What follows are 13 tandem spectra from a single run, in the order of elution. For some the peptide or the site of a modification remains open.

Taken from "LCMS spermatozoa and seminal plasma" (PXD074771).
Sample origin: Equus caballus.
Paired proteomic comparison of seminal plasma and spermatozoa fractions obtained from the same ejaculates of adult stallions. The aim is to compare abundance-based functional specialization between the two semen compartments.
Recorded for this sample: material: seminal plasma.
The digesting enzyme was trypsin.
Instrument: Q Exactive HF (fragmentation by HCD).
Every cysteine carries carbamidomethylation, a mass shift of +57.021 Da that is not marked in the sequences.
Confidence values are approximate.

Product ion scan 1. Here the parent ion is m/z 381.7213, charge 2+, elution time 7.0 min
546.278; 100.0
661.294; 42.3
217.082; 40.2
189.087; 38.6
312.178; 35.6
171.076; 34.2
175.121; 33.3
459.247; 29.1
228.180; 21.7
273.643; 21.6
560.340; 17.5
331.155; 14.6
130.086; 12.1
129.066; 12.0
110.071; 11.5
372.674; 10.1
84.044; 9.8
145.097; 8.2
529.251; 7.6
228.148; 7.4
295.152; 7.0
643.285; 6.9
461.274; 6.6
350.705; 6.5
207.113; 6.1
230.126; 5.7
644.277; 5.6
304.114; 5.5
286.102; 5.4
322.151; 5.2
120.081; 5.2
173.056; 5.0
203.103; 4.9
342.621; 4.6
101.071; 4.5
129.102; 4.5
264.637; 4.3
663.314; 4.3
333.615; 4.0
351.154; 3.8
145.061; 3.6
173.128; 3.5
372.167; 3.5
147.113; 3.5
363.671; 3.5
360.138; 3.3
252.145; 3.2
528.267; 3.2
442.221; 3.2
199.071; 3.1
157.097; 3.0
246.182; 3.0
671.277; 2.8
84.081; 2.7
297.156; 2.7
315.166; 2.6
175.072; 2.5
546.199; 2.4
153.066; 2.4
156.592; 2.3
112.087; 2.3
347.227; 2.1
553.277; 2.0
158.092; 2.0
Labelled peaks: y1 +K (147.113) | y2 +V (246.182) | y3 +T (347.227) | y4 +N (461.274) | y5 +V (560.340) | b2 +TT (203.103) | y1-H2O (129.102) | y1-NH3 (130.086) | K-NH3 immonium (84.081)
Ranked matches:
1) TTVNTVK [80%]

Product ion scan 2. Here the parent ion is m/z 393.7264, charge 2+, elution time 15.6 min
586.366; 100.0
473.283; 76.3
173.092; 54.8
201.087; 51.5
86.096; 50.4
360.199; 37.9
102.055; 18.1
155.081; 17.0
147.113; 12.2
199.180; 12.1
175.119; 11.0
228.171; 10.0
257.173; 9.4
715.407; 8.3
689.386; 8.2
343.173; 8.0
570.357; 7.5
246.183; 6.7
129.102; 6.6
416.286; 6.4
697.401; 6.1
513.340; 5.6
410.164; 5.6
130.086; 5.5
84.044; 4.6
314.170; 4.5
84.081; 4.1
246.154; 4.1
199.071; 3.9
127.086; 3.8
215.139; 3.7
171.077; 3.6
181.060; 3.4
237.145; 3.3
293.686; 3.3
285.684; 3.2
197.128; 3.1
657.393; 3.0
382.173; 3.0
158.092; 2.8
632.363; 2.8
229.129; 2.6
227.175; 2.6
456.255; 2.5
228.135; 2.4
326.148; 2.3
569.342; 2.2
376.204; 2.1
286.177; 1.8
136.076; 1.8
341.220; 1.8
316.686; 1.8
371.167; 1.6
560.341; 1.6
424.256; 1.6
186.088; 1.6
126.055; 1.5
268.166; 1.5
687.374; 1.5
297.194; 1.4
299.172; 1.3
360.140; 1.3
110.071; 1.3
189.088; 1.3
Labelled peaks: y1 +R (175.119) | y2 +A (246.154) | y3 +N (360.199) | y4 +I (473.283) | y4++ (237.145) | y5 +I (586.366) | y5++ (293.686) | y6 +E (715.407) | b2 +AE (201.087) | b3 +I (314.170) | y1-NH3 (158.092) | y2-NH3 (229.129) | y3-NH3 (343.173) | y4-NH3 (456.255) | y5-NH3 (569.342) | y6-H2O (697.401) | a2 (173.092) | a3 (286.177) | int(NA) (186.088) | int(II-CO) (199.180) | int(II) (227.175) | int(IN) (228.135) | int(INA) (299.172) | int(IIN) (341.220) | E-H2O immonium (84.044) | L/I immonium (86.096) | E immonium (102.055)
Ranked matches:
1) AEIINAR [95%]

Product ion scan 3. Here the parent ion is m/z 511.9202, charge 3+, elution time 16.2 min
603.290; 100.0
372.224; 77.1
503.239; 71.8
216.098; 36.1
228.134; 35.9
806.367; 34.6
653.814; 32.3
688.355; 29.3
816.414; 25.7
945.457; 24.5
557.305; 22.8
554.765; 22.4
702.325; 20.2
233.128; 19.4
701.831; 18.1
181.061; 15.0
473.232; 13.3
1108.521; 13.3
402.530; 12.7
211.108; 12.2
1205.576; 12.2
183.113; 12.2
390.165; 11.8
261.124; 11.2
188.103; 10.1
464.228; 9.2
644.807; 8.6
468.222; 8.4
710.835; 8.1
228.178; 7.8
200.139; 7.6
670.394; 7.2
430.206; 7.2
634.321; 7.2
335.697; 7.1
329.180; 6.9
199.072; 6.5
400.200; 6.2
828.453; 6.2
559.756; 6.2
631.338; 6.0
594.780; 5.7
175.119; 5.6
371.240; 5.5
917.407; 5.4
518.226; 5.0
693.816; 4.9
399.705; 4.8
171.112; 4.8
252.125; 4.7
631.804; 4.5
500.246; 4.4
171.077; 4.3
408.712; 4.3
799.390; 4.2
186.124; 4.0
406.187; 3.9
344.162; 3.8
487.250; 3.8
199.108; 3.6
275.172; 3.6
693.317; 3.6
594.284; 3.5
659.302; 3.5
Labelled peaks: none made
Ranked matches: no peptide assigned
A peptide near this m/z would explain some peaks: SQGDFDPGAK, 2+, precursor 511.23. Ions: b2 (216.098) | y3 (275.172) | y4 (372.224) | y5 (487.250) | y6 (634.321) | y8 (806.367)

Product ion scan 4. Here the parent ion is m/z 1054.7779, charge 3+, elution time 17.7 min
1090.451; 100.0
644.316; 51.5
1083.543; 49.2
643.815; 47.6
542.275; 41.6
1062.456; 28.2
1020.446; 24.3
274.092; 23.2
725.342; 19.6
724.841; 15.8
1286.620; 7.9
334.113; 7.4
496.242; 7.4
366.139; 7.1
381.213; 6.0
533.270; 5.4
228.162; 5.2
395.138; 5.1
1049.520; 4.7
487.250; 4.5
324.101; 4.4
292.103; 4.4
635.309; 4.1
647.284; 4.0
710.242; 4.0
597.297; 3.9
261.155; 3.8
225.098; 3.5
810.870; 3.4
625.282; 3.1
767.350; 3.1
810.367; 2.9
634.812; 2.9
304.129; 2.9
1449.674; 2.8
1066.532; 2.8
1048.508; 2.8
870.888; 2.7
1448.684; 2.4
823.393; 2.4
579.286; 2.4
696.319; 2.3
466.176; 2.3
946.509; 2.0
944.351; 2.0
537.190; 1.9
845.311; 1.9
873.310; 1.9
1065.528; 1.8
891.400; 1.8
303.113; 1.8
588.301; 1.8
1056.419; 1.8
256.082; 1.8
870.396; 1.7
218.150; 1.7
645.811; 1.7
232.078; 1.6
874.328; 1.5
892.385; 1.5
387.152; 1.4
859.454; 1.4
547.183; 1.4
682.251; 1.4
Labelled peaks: none made
Ranked matches: no confident match

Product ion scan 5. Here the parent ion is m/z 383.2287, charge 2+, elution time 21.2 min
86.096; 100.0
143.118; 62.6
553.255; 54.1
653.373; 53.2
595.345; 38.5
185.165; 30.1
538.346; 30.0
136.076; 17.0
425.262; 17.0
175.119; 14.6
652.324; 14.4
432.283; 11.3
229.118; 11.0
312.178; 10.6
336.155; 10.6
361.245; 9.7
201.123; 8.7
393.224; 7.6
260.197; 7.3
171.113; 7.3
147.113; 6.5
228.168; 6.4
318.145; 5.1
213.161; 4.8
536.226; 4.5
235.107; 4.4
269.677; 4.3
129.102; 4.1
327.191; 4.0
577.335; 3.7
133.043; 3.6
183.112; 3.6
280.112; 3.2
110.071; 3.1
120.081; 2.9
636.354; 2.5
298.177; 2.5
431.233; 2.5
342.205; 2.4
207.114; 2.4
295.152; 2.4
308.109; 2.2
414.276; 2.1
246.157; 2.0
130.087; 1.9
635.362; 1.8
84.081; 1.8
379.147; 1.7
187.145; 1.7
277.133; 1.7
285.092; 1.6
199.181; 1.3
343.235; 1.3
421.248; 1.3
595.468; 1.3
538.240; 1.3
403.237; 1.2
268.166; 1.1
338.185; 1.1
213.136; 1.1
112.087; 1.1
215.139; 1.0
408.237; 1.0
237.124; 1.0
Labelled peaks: y1 +K (147.113) | y2 +L (260.197) | y3 +T (361.245) | y4 +A (432.283) | y5 +Y (595.345) | y5++ (298.177) | b2 +GI (171.113) | y1-H2O (129.102) | y1-NH3 (130.087) | y3-H2O (343.235) | y5-H2O (577.335) | a2 (143.118) | int(TL-CO) (187.145) | int(YA-CO) (207.114) | int(TL) (215.139) | int(YA) (235.107) | int(YAT-H2O) (318.145) | int(YAT) (336.155) | K-NH3 immonium (84.081) | L/I immonium (86.096) | Y immonium (136.076)
Ranked matches:
1) GIYATLK [85%]

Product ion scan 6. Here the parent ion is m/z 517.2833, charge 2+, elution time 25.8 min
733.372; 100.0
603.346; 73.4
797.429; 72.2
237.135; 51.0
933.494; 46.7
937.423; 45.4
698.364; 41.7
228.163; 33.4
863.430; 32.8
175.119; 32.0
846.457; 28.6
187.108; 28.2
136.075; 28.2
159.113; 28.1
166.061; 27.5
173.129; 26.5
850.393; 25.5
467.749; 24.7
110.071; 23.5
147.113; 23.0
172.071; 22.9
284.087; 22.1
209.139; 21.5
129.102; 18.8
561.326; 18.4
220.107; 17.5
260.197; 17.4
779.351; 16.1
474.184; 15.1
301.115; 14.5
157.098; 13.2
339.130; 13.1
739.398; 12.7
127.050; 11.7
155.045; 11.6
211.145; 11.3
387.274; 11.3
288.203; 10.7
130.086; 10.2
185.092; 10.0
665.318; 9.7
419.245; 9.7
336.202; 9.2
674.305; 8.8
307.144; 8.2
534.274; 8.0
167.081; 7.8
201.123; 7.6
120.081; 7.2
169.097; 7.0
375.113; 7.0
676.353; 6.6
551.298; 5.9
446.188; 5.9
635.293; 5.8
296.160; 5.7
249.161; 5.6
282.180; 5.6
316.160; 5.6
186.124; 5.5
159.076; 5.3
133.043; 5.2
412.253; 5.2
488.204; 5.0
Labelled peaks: y1 +R (175.119) | y4 +QFT (551.298) | y5 +F (698.364) | y6 +V (797.429) | y7++ +H (467.749) | b2 +VH (237.135) | b3 +V (336.202) | y4-NH3 (534.274) | a2 (209.139) | H immonium (110.071) | F immonium (120.081)
Ranked matches:
1) VHVFQFTR [90%]
Likely co-fragmented peptide: VSIGDSDVIK, 2+, precursor 516.78. Ions: y1 (147.113) | b2 (187.108) | y2 (260.197) | y5 (561.326) | b7 (674.305) | y6 (676.353) | y7 (733.372) | y8 (846.457) | y9 (933.494)

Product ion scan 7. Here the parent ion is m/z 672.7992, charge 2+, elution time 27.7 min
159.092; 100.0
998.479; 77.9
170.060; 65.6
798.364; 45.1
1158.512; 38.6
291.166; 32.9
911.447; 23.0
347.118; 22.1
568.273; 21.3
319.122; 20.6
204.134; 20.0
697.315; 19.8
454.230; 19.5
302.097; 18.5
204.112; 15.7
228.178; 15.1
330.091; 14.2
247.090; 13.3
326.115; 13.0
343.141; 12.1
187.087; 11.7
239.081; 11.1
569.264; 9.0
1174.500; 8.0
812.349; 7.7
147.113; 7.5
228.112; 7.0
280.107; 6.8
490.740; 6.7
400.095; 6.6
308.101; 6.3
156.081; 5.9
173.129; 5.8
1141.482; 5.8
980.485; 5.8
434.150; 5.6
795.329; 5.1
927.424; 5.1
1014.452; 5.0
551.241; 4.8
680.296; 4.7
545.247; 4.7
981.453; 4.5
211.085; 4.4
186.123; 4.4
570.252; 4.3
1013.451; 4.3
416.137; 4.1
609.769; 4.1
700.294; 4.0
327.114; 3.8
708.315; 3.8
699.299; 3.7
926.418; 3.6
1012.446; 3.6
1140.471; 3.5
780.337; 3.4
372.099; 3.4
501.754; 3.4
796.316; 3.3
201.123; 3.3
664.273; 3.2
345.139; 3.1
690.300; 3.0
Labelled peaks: y1 +K (147.113) | y2 +G (204.134) | y3 +S (291.166) | y4 +Y (454.230) | y5 +N (568.273) | y6 +E (697.315) | y7 +T (798.364) | y8 +L (911.447) | y9 +S (998.479) | y10 +C (1158.512) | b2 +WC (347.118) | b3 +S (434.150) | y2-H2O (186.123) | y5-NH3 (551.241) | y6-NH3 (680.296) | y9-NH3 (981.453) | y9-H2O++ (490.740) | b3-H2O (416.137) | a2 (319.122) | int(SL-CO) (173.129) | int(SL) (201.123) | int(TEN) (345.139) | W immonium (159.092)
Ranked matches:
1) WCSLTENYSGK [99%]

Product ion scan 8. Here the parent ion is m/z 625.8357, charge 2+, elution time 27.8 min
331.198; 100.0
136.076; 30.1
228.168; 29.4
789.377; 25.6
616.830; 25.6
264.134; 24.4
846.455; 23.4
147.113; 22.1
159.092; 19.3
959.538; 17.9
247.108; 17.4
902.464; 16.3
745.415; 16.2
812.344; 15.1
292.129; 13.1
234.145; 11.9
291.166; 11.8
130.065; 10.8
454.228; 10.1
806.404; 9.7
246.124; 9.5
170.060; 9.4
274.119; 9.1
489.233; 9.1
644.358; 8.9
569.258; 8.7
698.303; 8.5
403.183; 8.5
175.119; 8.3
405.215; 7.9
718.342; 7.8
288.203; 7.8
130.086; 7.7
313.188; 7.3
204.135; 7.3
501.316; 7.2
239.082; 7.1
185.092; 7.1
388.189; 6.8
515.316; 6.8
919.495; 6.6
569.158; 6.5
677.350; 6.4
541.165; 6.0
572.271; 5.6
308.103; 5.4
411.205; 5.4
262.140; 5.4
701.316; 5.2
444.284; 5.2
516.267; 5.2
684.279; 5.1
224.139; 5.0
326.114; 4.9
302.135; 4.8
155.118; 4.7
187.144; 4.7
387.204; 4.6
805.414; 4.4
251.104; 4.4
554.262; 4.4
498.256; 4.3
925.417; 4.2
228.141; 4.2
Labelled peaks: y1 +K (147.113) | y2 +S (234.145) | y3 +P (331.198) | y4 +I (444.284) | y5 +A (515.316) | y6 +E (644.358) | y7 +T (745.415) | y8 +T (846.455) | y9 +L (959.538) | b2 +QY (292.129) | b3 +L (405.215) | y1-NH3 (130.086) | y3-H2O (313.188) | b2-H2O (274.119) | b3-H2O (387.204) | b3-NH3 (388.189) | b4-NH3 (489.233) | b6-H2O (718.342) | b7-H2O (789.377) | b8-H2O (902.464) | a2 (264.134) | parent-H2O++ (616.830) | int(PS) (185.092) | int(TEA) (302.135) | int(TTEA) (403.183) | Y immonium (136.076)
Ranked matches:
1) QYLTTEAIPSK [99%]

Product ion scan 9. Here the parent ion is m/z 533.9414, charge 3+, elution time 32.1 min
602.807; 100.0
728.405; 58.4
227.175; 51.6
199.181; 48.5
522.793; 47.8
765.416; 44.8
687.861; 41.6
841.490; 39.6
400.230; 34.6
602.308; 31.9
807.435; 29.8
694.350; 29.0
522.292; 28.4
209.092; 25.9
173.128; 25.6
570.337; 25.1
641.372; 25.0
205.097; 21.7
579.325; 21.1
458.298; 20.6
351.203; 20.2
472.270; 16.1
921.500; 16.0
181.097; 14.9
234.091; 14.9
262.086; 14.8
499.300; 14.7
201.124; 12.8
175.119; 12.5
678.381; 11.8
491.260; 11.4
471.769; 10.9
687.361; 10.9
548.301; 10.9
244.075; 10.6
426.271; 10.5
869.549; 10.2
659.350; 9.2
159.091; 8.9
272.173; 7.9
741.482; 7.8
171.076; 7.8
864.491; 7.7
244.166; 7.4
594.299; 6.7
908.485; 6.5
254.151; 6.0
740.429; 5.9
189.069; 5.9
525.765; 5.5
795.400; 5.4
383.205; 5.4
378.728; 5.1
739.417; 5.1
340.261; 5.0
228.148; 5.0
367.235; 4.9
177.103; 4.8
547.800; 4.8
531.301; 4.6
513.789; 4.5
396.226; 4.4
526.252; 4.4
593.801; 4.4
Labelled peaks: y1 +R (175.119) | y2 +P (272.173) | y6++ (378.728) | y7++ +W (471.769) | y8++ +T (522.292) | y9++ +C (602.308) | y11++ +GL (687.361) | y6-NH3 (739.417) | b2-H2O (209.092) | W immonium (159.091)
Ranked matches:
1) EPGLCTWQSLRPR [90%]
Likely co-fragmented peptide: LLLSAAVPAGR, 2+, precursor 534.33. Ions: b2 (227.175) | b3 (340.261) | y4 (400.230) | y5 (499.300) | y6 (570.337) | y7 (641.372) | y8 (728.405) | y9 (841.490)

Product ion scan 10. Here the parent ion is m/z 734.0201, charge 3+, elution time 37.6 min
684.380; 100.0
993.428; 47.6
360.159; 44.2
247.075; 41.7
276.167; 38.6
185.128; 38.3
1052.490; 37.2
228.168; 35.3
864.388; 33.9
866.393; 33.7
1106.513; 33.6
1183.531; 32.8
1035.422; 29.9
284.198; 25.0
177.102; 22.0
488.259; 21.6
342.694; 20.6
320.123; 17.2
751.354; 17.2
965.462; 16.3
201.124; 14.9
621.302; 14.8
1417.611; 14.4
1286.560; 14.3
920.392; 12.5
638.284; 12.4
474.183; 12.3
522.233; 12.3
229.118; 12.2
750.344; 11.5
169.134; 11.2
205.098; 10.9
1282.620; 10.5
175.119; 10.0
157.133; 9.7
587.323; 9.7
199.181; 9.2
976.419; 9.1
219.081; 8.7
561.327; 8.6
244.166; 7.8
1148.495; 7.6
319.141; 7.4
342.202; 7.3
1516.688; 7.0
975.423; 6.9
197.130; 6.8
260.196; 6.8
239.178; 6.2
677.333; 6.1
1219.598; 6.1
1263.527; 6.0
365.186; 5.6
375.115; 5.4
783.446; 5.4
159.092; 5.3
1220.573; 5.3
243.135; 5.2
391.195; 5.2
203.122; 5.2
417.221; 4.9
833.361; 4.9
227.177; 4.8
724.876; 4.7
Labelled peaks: y1 +R (175.119) | y4 +GQG (417.221) | y5 +A (488.259) | y6 +V (587.323) | y7 +P (684.380) | y7++ (342.694) | y8 +V (783.446) | b2 +GF (205.098) | b3 +N (319.141) | b12 (1286.560) | b13 +M (1417.611) | b14 +V (1516.688) | a2 (177.102) | int(LDL) (342.202)
Ranked matches:
1) GFNLDLSDHSEAMVPVAGQGR [90%]

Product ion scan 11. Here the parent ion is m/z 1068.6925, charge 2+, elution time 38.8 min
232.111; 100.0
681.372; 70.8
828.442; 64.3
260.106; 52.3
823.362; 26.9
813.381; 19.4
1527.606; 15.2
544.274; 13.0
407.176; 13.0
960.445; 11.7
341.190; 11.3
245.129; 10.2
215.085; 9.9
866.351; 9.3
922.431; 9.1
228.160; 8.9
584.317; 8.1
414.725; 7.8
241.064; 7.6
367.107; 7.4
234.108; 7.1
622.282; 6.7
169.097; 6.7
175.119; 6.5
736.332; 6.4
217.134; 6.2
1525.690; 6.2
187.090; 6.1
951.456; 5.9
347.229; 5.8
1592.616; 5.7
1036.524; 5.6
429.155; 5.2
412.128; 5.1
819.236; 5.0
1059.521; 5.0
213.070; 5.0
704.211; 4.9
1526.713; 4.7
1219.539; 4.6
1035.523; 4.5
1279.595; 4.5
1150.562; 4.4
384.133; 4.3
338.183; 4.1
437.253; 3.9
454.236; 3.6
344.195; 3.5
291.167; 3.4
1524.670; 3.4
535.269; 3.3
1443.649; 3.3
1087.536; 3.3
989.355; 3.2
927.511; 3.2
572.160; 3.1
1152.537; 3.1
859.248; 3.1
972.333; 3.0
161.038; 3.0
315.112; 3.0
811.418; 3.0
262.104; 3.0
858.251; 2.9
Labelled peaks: none made
Ranked matches: unassigned

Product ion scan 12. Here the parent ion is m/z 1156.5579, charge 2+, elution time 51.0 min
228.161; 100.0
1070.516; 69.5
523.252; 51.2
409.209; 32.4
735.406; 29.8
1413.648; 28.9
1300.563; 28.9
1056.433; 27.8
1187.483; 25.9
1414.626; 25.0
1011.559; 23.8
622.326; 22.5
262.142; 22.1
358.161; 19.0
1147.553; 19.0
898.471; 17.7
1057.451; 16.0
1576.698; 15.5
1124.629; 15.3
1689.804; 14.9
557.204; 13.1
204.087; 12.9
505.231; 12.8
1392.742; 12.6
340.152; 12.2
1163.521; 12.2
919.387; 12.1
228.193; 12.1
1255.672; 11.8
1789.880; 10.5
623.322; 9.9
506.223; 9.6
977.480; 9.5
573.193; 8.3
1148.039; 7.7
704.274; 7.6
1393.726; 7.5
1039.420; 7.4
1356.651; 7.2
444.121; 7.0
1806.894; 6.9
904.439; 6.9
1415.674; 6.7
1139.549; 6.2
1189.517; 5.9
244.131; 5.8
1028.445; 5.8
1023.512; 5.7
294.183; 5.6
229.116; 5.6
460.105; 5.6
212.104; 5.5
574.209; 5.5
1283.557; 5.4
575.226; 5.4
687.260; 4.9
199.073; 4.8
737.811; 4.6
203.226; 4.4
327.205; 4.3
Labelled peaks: none made
Ranked matches: unidentified

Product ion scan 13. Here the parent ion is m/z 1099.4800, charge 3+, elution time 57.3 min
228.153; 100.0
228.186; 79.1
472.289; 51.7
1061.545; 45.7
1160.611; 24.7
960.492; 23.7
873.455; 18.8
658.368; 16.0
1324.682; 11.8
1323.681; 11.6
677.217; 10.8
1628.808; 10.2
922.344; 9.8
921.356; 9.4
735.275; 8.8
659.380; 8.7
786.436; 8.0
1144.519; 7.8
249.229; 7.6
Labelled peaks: y4 (472.289) | y5 +W (658.368) | y6 +Q (786.436) | y7 +S (873.455) | y8 +S (960.492) | y9 +T (1061.545) | y10 +V (1160.611) | y11 +Y (1323.681) | b5 (677.217) | b7 +IM (921.356) | y11 isotope (1324.682)
Ranked matches:
1) WDMEDIMLMGDFNAGCSYVTSSQWPSIR [90%]